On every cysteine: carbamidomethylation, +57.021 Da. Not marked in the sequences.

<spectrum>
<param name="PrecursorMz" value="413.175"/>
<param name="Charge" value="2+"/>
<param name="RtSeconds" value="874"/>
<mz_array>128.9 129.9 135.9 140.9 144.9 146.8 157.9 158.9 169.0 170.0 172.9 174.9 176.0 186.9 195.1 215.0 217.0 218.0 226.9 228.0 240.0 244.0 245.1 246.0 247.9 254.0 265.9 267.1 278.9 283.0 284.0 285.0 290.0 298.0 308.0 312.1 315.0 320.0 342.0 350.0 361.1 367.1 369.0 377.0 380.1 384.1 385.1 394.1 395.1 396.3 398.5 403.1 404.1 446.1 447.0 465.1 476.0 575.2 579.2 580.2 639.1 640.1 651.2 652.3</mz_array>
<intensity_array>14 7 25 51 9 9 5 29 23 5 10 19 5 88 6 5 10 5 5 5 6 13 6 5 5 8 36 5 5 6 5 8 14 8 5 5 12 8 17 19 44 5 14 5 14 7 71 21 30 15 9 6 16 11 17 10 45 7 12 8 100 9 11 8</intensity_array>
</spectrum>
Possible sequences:
1. ADYDADR: firm
Modifications: none | Chemical formula: C33H48N10O15 | Bonds covered: 5 of 6 | Source protein: Fe(3+) dicitrate transport protein FecA (fecA, P13036) | Position in protein: 350-356 | Precursor neutral mass: 824.335 Da | Order taken from the database: A1-D2
Assigned peaks: 135.9 (imm. Y), 157.9 (y1-17), 158.9 (a2), 169.0 (b2-18), 174.9 (y1), 186.9 (b2), 290.0 (y2), 320.0 (y5(2+)), 350.0 (b3), 361.1 (y3), 404.1 (parent-18(2+)), 447.0 (b4-18), 465.1 (b4), 476.0 (y4), 639.1 (y5), 640.1 (y5 M+1), 651.2 (b6)

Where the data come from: Derived from Escherichia coli. Sample conditions: material: cells. Protease: trypsin. Spectra from LTQ Orbitrap Elite, fragmentation method CID. Expect fragment mass errors of up to 0.5 m/z.